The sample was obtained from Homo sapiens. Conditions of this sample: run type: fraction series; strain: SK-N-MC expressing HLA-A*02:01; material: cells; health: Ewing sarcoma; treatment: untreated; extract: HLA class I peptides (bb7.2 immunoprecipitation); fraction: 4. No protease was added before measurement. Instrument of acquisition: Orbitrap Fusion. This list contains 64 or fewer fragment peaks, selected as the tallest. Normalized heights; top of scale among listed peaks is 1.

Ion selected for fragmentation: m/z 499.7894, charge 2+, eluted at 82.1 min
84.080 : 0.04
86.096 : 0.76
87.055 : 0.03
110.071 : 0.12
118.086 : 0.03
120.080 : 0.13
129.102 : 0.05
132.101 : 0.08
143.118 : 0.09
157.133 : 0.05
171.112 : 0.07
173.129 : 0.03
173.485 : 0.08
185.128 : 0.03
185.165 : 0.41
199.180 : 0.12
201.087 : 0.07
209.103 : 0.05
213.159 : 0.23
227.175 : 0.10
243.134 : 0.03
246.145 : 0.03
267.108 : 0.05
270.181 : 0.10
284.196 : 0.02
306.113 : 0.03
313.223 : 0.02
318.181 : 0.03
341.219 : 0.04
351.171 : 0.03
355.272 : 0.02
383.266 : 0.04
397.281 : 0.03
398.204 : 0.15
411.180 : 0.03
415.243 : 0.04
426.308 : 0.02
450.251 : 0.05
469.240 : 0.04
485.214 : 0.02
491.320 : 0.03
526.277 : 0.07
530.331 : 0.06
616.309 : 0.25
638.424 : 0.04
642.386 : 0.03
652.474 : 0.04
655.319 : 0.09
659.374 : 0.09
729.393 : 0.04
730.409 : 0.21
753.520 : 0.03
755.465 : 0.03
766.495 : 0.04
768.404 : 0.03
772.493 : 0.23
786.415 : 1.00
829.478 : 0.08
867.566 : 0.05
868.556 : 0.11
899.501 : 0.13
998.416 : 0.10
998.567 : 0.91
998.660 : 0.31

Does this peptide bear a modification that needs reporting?
Negative.

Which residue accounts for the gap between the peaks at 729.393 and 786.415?
That is a gap of 57.022, so it matches glycine (G) (residue mass 57.021).

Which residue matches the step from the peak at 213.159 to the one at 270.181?
The gap is 57.022, which matches glycine (G), residue mass 57.021.

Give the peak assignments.
132.101 = y1 +L | 398.204 = y3 +HE | 469.240 = y4 +A | 616.309 = y5 +F | 729.393 = y6 +L | 786.415 = y7 +G | 899.501 = y8 +L | 450.251 = y8++ | 213.159 = b2 +VL | 270.181 = b3 +G | 383.266 = b4 +L | 530.331 = b5 +F | 243.134 = y2-H2O | 768.404 = y7-H2O | 185.165 = a2 | 355.272 = a4 | 998.567 = p | 143.118 = int LG-CO | 171.112 = int LG | 209.103 = int AH | 267.108 = int HE | 284.196 = int LGL | 318.181 = int GLF | 485.214 = int FAHE | 86.096 = L/I immonium | 110.071 = H immonium | 120.080 = F immonium

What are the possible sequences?
VLGLFAHEL
Match probability: 99%
Alternative assignments: nothing close
Probable co-eluting peptide: ILLKALTNL (2+, m/z 499.84): 227.175 = b2 | 246.145 = y2 | 652.474 = b6 | 753.520 = b7 | 772.493 = y7 | 867.566 = b8